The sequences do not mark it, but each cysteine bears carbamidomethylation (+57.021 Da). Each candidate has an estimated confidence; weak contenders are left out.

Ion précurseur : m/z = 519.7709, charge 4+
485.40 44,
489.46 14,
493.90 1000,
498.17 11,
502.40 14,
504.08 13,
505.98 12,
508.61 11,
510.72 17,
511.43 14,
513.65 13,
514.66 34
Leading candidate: EHLNYWYTLKAYYLAK (about even)
Neutral mass: 2075.054 Da
Matched peaks:
b4 or y4: 493.90
y8²⁺: 485.40

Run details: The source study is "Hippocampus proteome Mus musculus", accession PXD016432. The biological material was derived from Mus musculus. The protease here was trypsin. Fragmentation: CID; instrument: Orbitrap Fusion ETD. Fragment m/z values are accurate only to about 0.5.